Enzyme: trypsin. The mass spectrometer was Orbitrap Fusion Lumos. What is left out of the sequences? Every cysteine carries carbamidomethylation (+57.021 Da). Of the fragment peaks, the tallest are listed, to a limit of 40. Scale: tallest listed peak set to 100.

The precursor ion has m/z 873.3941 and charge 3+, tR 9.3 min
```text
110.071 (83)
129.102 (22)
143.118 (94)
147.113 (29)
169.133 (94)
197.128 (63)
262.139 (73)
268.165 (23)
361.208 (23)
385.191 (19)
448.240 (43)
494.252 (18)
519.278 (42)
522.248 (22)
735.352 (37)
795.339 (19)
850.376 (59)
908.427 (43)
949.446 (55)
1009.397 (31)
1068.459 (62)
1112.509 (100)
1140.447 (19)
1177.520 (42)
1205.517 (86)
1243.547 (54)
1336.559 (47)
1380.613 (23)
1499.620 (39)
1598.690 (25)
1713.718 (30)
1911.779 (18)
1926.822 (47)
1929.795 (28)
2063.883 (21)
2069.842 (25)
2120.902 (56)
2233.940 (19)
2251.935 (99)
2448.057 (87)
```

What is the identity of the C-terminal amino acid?
Residue: lysine (K).

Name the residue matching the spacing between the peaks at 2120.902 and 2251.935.
Difference 131.033, in line with methionine (M) (residue mass 131.040).

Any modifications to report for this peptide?
Negative.

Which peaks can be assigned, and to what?
147.113  y_1
262.139  y_2
361.208  y_3
448.240  y_4
519.278  y_5
735.352  y_7
850.376  y_8
949.446  y_9
1112.509  y_10
1243.547  y_11
1380.613  y_12
1926.822  y_17
2063.883  y_18
2120.902  y_19
2251.935  y_20
2448.057  y_22
268.165  b_3
908.427  b_9
129.102  y_1-H2O
2233.940  y_20-H2O
143.118  a_2
169.133  int(PV-CO)
197.128  int(PV)
385.191  int(PVMG)
522.248  int(PVMGH)
110.071  imm. H

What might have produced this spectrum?
GIPVMGHSEGICHMYVDSEASVDK
How sure: 99%

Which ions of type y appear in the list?
y1, y2, y3, y4, y5, y7, y8, y9, y10, y11, y12, y17, y18, y19, y20 and y22.

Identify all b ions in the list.
b3 and b9.